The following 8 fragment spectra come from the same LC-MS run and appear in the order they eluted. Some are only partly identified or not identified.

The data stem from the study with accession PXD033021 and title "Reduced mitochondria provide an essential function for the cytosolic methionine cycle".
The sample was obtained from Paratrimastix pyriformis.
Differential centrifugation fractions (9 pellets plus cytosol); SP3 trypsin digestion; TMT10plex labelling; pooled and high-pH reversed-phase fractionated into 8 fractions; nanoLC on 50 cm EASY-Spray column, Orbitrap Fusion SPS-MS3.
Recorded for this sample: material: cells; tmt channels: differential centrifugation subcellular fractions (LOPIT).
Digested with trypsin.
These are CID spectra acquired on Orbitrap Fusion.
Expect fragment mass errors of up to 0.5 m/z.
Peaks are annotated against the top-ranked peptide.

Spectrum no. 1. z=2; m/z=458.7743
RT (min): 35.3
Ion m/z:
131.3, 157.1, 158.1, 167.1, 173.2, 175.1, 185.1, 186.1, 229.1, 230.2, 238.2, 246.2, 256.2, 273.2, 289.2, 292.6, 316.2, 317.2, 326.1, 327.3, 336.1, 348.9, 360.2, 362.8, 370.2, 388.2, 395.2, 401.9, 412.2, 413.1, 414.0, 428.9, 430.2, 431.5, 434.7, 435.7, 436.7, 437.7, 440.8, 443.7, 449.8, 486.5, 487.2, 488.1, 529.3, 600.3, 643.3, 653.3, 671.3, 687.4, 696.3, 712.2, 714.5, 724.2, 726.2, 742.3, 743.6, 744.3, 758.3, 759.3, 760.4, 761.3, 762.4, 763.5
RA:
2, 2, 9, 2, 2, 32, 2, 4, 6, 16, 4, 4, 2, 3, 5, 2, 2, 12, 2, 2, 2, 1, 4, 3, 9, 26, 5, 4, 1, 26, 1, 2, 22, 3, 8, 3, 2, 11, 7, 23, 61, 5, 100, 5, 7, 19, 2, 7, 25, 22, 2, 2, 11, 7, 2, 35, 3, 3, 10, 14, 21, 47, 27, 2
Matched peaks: 175.1 y1 +R, 246.2 y2 +A, 430.2 y4 +PS, 529.3 y5 +V, 600.3 y6 +A, 317.2 b1 +[TMT6plex]-S, 388.2 b2 +A, 487.2 b3 +V, 671.3 b5 +PS, 742.3 b6 +A, 158.1 y1-NH3, 229.1 y2-NH3, 413.1 y4-NH3, 370.2 b2-H2O, 653.3 b5-H2O, 289.2 a1, 360.2 a2, 449.8 parent-H2O++, 414.0 y4-NH3 isotope, 488.1 b3 isotope
Sequences that fit:
1. [TMT6plex]-SAVPSAR [0.75]
Neutral mass: 915.534 Da

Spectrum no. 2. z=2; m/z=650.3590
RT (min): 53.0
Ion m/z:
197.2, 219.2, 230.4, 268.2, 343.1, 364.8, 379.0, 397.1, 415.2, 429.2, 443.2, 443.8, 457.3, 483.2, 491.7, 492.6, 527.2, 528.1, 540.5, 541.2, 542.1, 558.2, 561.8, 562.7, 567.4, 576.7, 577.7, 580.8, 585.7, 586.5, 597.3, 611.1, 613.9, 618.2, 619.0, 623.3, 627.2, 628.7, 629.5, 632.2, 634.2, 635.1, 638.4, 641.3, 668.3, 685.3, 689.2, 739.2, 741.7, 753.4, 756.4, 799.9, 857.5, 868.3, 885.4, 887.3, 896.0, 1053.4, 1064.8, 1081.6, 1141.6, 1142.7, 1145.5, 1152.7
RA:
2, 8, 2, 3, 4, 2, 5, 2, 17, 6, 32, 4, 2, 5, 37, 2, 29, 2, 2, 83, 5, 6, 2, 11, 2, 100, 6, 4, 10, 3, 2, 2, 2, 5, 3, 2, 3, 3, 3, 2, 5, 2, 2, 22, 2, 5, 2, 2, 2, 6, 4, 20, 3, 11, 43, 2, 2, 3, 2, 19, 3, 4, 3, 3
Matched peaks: 219.2 y2 +AE, 415.2 y4 +PV, 685.3 b4, 756.4 b5 +A, 885.4 b6 +E, 443.2 b6++, 491.7 b7++ +P, 1081.6 b8 +V, 541.2 b8++, 1152.7 b9 +A, 576.7 b9++, 397.1 y4-H2O, 597.3 y6-H2O, 668.3 b4-NH3, 868.3 b6-NH3, 429.2 a2, 857.5 a6, 641.3 parent-H2O++
Sequences that fit:
1. [TMT6plex]-ARVEAEPVAE [0.95]
Mods: a TMT 6/10/11-plex tag on the N-terminus | Backbone bonds with an ion: 6 of 9 | Species: Paratrimastix pyriformis | Neutral mass: 1298.703 Da | Order not shown by the fragments: A1-E4

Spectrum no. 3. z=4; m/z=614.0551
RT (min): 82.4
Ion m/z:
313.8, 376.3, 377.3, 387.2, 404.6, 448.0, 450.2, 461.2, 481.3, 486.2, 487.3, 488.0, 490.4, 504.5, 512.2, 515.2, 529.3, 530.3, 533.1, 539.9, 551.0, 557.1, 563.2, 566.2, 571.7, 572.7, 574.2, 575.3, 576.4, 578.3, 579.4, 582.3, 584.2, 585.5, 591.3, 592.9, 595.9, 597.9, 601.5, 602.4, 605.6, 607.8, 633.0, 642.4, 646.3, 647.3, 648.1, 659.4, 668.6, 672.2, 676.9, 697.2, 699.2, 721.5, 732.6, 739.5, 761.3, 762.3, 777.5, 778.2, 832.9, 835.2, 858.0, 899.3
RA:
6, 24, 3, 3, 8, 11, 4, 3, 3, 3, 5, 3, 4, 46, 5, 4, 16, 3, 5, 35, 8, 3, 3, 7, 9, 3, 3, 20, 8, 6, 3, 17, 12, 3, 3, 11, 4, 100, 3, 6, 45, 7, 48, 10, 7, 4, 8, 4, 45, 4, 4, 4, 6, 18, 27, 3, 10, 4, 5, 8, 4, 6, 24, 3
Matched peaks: 387.2 y3 +PDR, 778.2 y13++, 858.0 y14++ +C[Carbamidomethyl], 642.4 y16+++ +PL, 529.3 b3 +[TMT6plex]-NGQ, 739.5 b5 +PL, 721.5 y12++ or b5-H2O, 530.3 b3 isotope
Sequences that fit:
1. [TMT6plex]-NGQPLC[Carbamidomethyl]IFYGNHALHDPDR [0.50]
Neutral mass: 2452.191 Da

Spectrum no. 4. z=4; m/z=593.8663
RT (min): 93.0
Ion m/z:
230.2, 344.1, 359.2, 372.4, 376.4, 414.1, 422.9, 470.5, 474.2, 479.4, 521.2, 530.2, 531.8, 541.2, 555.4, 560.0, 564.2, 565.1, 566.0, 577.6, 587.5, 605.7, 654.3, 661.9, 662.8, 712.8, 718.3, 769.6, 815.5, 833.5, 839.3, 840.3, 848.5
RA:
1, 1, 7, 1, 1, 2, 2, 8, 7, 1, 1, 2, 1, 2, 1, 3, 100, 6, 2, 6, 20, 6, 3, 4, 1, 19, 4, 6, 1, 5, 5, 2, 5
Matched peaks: -
Sequences that fit: no confident match
Neutral mass: 2371.436 Da

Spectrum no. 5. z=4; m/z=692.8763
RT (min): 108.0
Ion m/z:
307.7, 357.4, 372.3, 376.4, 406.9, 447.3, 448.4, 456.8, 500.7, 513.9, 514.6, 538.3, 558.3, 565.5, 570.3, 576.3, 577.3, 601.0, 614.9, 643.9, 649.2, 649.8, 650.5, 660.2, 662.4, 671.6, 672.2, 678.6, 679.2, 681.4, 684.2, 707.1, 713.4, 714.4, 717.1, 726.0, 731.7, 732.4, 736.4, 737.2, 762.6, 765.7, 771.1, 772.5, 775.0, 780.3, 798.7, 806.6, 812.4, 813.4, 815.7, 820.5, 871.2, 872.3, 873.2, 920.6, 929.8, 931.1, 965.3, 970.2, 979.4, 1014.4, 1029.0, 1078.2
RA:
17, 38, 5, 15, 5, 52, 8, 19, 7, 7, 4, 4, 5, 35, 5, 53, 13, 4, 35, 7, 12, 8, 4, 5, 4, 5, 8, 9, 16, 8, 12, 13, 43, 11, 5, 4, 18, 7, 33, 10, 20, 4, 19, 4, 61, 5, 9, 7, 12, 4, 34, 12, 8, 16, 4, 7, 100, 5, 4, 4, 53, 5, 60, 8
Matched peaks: -
Sequences that fit: unidentified
Neutral mass: 2767.476 Da

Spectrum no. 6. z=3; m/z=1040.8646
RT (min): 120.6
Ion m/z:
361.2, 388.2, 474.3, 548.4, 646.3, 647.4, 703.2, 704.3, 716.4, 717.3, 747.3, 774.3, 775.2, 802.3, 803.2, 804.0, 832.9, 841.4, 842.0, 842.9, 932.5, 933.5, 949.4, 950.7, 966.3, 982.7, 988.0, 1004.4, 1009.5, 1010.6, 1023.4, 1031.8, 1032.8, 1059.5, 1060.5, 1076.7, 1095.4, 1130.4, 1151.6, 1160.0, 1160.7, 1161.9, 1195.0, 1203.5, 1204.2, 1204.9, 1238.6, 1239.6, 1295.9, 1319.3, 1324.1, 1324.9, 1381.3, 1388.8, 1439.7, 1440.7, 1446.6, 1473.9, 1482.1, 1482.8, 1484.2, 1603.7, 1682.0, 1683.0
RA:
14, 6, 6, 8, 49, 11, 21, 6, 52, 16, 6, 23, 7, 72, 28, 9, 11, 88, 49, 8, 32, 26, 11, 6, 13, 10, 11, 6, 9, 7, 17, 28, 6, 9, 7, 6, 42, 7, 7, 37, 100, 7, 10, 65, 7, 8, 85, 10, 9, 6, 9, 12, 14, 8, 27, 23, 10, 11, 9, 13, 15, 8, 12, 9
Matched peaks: -
Sequences that fit: no reliable match
Neutral mass: 3119.572 Da

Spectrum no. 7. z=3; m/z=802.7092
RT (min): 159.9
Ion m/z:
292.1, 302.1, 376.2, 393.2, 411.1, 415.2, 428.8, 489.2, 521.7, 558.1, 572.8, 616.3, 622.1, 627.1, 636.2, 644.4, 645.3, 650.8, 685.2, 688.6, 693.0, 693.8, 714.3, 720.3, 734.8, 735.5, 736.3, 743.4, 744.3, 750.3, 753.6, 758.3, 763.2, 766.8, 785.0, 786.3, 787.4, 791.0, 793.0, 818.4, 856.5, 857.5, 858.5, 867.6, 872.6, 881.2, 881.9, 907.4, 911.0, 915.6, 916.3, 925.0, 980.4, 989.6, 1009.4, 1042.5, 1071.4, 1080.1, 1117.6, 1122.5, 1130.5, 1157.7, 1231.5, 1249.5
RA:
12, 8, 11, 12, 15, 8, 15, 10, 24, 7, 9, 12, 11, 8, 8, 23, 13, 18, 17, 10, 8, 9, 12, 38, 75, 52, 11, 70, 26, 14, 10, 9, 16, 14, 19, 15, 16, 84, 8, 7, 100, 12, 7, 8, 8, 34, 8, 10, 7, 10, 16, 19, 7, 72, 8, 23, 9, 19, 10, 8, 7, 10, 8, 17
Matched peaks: -
Sequences that fit: no reliable match
Neutral mass: 2405.106 Da

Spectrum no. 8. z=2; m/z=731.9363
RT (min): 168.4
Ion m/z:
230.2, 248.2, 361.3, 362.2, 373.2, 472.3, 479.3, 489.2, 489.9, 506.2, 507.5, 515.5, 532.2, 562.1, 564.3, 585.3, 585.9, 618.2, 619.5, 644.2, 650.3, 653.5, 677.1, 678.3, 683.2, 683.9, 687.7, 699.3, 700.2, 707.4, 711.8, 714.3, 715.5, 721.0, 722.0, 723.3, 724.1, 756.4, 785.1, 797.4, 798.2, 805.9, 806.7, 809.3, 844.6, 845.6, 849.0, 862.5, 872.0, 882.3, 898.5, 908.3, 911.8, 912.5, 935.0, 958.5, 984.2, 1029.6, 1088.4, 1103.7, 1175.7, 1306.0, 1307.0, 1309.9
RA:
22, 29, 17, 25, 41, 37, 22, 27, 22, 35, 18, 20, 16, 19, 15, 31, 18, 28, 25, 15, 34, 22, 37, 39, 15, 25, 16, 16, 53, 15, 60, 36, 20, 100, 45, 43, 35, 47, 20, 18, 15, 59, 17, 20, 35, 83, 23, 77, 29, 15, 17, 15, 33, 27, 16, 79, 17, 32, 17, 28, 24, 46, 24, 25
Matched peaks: 506.2 y4, 619.5 y5 +L, 845.6 y7 +LL, 361.3 b1 +[TMT6plex]-M, 489.2 b2 +Q, 618.2 b3 +E, 844.6 b5 +LL, 1175.7 b8 +LAF, 472.3 b2-NH3, 714.3 b4-NH3, 723.3 parent-H2O++
Sequences that fit:
1. [TMT6plex]-MQELLLAFLR [0.70]
Neutral mass: 1461.858 Da